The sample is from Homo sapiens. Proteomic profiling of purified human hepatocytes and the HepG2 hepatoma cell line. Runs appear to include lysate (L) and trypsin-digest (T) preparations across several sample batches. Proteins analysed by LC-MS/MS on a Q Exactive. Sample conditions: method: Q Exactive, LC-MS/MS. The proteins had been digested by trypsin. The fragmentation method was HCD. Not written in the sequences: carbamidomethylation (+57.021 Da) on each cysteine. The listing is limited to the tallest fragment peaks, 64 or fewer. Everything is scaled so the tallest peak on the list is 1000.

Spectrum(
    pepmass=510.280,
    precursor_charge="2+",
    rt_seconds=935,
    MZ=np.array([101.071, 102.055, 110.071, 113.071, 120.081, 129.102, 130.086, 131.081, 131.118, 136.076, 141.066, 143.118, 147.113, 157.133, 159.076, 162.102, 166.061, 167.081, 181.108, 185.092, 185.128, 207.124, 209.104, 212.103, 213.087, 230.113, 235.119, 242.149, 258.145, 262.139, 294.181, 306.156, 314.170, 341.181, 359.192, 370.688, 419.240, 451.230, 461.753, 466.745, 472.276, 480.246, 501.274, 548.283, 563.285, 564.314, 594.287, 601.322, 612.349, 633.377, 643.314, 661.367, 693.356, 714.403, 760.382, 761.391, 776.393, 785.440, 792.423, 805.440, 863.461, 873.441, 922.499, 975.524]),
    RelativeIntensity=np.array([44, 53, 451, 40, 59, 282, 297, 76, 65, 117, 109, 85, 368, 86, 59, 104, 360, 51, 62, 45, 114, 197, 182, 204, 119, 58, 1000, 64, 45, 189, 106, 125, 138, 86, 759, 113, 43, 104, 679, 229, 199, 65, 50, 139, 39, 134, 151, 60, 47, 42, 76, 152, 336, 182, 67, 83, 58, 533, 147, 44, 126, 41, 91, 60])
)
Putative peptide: PHALELPDK
Match confidence: almost certain, 99%
Next best: -
Mods: none
Formula: C46H74N12O14
Calculated monoisotopic mass: 1018.5447 Da
Share of listed intensity explained: 66%
Backbone bonds with an ion: 8 of 8
Source protein: Ribosomal protein uL30-like (RPL7L1, Q6DKI1)
Protein's organism: Homo sapiens
Order taken from the database: none
Ion assignments:
b2	235.119
y3	359.192
y8^2	461.753
y7	785.440
imm H	110.071
y1	147.113
y1-NH3	130.086
y1-H2O	129.102
y4	472.276
a2	207.124
y2	262.139
int. HA	209.104
y6	714.403
b6	661.367
b5	548.283
int. ALE	314.170
b3	306.156
int. PD	213.087
int. AL	185.128
int. HALE	451.230
y8	922.499
y3-H2O	341.181
int. AL-CO	157.133
int. HA-CO	181.108
y5	601.322
imm E	102.055
p-H2O^2	501.274
int. PD-CO	185.092
b4	419.240
b8	873.441